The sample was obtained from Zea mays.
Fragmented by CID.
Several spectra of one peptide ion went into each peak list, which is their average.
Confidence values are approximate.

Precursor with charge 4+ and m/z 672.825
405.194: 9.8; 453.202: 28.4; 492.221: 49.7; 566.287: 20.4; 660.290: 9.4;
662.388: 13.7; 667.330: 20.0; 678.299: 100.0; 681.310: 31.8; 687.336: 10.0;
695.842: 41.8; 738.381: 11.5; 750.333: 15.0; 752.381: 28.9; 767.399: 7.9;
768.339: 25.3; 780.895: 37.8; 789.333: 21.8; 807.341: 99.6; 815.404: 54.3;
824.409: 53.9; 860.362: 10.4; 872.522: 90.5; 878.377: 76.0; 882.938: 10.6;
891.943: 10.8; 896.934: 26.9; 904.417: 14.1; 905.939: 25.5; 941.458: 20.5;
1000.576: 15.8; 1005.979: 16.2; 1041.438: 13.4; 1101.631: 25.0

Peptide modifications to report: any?
No, none.

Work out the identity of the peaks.
405.194 -> y3, 453.202 -> b4, 492.221 -> y4, 566.287 -> b5, 660.290 -> y5-H2O, 667.330 -> b12 2+, 678.299 -> y5, 681.310 -> b6, 695.842 -> b13 2+, 750.333 -> b7-H2O, 752.381 -> b14 2+, 768.339 -> b7, 780.895 -> b15 2+, 789.333 -> y6-H2O, 807.341 -> y6, 815.404 -> b16-H2O 2+, 824.409 -> b16 2+, 860.362 -> y7-H2O, 878.377 -> y7, 896.934 -> b17-H2O 2+, 904.417 -> y16 2+, 905.939 -> b17 2+, 941.458 -> b18 2+, 1005.979 -> b19 2+, 1041.438 -> y8

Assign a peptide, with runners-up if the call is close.
HTDVLDSITTHLGIGSYAEWSEEK
Chance of being right: 99%

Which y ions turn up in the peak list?
y3, y4, y5, y6, y7, y8 and y16.

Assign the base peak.
You are looking at y5 at m/z 678.299, which corresponds to the last 5 residues (WSEEK), charge 1+.

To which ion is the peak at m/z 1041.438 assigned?
The peak at m/z 1041.438 is y8: the last 8 residues (YAEWSEEK), charge 1+.

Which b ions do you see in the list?
b4, b5, b6, b7, b12, b13, b14, b15, b16, b17, b18 and b19.